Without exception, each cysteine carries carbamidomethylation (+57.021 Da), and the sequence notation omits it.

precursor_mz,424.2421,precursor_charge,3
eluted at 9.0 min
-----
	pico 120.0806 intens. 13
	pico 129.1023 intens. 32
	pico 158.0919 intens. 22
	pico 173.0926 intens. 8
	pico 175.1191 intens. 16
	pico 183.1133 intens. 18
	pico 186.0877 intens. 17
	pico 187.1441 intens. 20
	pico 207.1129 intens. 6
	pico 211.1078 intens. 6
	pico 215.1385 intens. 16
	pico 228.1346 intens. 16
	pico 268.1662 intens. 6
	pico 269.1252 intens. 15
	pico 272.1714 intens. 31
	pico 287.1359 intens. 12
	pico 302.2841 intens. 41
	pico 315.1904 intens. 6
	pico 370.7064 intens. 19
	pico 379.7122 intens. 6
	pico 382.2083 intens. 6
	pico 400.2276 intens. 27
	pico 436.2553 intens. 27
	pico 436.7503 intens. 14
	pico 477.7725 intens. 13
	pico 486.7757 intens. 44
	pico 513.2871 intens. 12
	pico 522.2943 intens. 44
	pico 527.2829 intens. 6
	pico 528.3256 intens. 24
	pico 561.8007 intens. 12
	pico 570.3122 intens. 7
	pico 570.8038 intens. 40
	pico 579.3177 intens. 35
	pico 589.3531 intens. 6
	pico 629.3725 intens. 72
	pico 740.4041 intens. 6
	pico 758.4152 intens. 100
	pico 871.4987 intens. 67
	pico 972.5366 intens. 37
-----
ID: INATLETKQPR, probability 0.99
Elemental formula: C54H95N17O18
Calculated monoisotopic mass: 1269.7041 Da
Mass error: +0.3 ppm
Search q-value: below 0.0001
Observed mass: 1269.704 Da
Stretches of unproven order: T4-L5
Fragment assignments:
| m/z | ion |
|---|---|
| 158.0919 | y1-NH3 |
| 173.0926 | internal-AT |
| 175.1191 | y1 |
| 186.0877 | internal-NA |
| 187.1441 | internal-TL-CO |
| 211.1078 | b2-NH3 |
| 215.1385 | internal-TL |
| 228.1346 | b2 |
| 269.1252 | internal-NAT-H2O |
| 272.1714 | y2 |
| 287.1359 | internal-NAT |
| 315.1904 | y5^2 |
| 370.7064 | y6-H2O^2 |
| 379.7122 | y6^2 |
| 382.2083 | b4-H2O |
| 400.2276 | y3 |
| 477.7725 | y8-H2O^2 |
| 486.7757 | y8^2 |
| 513.2871 | y9-H2O^2 |
| 522.2943 | y9^2 |
| 528.3256 | y4 |
| 570.3122 | y10-H2O^2 |
| 570.8038 | y10-NH3^2 |
| 579.3177 | y10^2 |
| 629.3725 | y5 |
| 740.4041 | y6-H2O |
| 758.4152 | y6 |

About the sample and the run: This sample is of Homo sapiens origin. Sample conditions: material: sural nerve. Peptides were produced with trypsin as the protease. Measured on Q Exactive HF (HCD).